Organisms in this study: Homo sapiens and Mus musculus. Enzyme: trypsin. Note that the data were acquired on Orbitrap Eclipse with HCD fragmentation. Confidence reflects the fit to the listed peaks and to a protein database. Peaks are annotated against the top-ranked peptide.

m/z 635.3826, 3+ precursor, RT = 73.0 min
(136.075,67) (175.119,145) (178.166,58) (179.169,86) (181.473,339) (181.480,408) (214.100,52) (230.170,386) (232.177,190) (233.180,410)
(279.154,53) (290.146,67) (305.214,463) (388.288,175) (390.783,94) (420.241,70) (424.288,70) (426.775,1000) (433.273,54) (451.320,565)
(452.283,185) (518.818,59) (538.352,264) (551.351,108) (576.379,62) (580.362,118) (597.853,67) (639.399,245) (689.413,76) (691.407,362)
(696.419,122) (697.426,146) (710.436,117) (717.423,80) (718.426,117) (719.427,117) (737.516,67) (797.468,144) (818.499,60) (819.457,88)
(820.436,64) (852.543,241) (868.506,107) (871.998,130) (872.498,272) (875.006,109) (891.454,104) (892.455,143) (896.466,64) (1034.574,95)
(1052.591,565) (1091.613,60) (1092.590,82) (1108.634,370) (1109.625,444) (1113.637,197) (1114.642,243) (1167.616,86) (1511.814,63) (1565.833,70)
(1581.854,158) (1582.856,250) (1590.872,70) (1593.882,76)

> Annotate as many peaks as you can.
451.320 (y1) | 538.352 (y2) | 639.399 (y3) | 710.436 (y4) | 797.468 (y5) | 868.506 (y6) | 1052.591 (y8) | 1167.616 (y9) | 737.516 (b1) | 852.543 (b2) | 426.775 (b2^2) | 518.818 (b4^2) | 597.853 (b6^2) | 1034.574 (y8-18) | 305.214 (whole tag)

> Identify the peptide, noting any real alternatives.
[TMTpro]-K[TMTpro]DPSASATSK[TMTpro] [0.99]

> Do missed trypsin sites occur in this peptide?
The peptide has 1, after K1.

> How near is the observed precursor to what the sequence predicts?
Error in ppm: +3.3 (calculated m/z 635.3805).